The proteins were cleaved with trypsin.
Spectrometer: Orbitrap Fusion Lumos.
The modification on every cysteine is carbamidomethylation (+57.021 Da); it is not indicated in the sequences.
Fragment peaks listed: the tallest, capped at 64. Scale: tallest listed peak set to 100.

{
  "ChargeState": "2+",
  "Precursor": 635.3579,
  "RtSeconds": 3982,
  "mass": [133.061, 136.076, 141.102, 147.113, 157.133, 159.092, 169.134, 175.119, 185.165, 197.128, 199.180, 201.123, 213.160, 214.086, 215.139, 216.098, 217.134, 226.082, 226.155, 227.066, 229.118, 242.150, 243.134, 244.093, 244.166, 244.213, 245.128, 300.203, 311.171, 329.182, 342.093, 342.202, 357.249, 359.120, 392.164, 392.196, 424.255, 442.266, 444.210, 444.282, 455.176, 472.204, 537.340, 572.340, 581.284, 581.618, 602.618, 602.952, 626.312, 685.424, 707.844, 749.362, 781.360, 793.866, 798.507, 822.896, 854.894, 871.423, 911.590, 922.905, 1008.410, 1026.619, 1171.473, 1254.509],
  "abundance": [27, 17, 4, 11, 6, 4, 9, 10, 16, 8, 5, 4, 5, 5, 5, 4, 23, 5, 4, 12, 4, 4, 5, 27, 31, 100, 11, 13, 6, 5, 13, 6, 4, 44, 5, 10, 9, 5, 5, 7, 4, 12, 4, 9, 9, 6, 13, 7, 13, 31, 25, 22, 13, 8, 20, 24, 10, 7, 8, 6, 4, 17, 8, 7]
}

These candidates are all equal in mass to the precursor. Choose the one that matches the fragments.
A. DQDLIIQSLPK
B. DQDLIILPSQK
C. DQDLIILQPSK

A, i.e. DQDLIIQSLPK. Count of matched b and y ions: 12 for A, 9 for B and 9 for C.

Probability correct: 0.99
Fragment assignments:
147.113 y1
216.098 a2
226.082 b2-18
226.155 y2-18
227.066 b2-17
244.093 b2
244.166 y2
311.171 int IQS-18
329.182 int IQS
342.093 b3-17
342.202 int DLI
357.249 y3
359.120 b3
442.266 int IIQS
444.210 a4
444.282 y4
455.176 b4-17
472.204 b4
572.340 y5
685.424 y6
798.507 y7
911.590 y8
1026.619 y9